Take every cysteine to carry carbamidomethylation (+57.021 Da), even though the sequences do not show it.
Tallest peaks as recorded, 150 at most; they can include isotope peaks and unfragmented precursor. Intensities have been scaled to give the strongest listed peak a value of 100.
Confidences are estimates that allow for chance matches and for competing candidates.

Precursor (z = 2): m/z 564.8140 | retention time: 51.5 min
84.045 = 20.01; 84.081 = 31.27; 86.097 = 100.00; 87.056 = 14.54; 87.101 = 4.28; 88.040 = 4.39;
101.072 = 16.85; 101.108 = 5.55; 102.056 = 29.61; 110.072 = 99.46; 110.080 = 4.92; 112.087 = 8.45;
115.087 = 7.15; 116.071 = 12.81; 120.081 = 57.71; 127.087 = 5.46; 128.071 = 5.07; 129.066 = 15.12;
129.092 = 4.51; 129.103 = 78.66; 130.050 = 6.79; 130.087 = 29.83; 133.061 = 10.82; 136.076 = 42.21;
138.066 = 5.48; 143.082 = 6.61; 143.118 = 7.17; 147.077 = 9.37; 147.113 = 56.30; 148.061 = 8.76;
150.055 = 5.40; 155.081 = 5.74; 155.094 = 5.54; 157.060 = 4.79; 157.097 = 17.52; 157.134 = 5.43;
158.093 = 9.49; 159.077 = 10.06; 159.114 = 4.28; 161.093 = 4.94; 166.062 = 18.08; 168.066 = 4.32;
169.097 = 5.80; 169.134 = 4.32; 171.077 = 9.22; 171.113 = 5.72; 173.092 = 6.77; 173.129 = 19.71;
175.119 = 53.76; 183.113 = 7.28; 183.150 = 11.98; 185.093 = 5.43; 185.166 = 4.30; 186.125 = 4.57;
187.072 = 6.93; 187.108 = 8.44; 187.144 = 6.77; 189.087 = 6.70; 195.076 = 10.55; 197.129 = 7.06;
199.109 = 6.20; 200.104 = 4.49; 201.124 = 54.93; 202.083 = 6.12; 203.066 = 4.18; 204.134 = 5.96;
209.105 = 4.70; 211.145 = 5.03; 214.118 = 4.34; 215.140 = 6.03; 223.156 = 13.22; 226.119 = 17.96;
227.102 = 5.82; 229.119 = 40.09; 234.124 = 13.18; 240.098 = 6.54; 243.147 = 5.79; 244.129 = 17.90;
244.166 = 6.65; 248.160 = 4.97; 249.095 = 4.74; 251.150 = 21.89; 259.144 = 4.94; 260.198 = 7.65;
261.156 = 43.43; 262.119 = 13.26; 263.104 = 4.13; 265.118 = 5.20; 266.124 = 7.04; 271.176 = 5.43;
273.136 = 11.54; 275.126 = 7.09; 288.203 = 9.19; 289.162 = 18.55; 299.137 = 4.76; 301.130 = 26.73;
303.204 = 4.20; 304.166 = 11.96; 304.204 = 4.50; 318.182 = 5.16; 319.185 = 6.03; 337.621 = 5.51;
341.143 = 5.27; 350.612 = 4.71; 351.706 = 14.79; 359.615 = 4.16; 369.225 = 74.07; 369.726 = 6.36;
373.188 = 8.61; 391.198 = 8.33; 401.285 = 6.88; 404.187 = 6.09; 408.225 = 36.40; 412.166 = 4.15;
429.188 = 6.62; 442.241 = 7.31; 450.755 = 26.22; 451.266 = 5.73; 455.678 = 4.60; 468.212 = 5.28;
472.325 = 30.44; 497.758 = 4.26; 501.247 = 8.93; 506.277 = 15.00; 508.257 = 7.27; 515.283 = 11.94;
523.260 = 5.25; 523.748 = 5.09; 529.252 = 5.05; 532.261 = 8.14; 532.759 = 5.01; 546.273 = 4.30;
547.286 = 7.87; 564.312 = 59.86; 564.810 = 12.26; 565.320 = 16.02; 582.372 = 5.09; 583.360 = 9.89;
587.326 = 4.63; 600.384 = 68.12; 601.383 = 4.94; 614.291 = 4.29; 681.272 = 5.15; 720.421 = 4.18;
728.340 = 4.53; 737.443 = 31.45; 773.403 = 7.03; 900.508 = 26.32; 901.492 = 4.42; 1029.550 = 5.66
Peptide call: VEYHQALLR (almost certain)
Modifications: none | Elemental formula: C51H81N15O14 | Backbone bonds with an ion: 8 of 8 | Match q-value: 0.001 | Protein's organism: Caenorhabditis elegans | Residues the ladder does not order: none
What each peak is:
* 84.045 = Imm-E-18
* 86.097 = Imm-L/I
* 87.101 = Imm-L/I+i
* 101.072 = Imm-Q
* 102.056 = Imm-E
* 110.072 = Imm-H
* 112.087 = Imm-R-17
* 136.076 = Imm-Y
* 158.093 = y1-17
* 175.119 = y1
* 200.104 = QA internal
* 201.124 = a2
* 229.119 = b2
* 266.124 = HQ internal
* 271.176 = y2-17
* 273.136 = YH-28 internal
* 288.203 = y2
* 301.130 = YH internal
* 369.225 = y6(2+)
* 369.726 = y6(2+)+i
* 401.285 = y3
* 429.188 = YHQ internal
* 442.241 = y7-17(2+)
* 450.755 = y7(2+)
* 472.325 = y4
* 506.277 = y8-18(2+)
* 515.283 = y8(2+)
* 564.810 = precursor(2+)
* 583.360 = y5-17
* 600.384 = y5
* 601.383 = y5+i
* 720.421 = y6-17
* 728.340 = b6
* 737.443 = y6
* 900.508 = y7
* 1029.550 = y8

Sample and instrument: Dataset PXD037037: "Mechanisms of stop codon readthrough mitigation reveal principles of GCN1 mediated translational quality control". Organisms in this study: Caenorhabditis elegans and Homo sapiens. enzyme=trypsin. Which instrument and fragmentation? Q Exactive HF and HCD.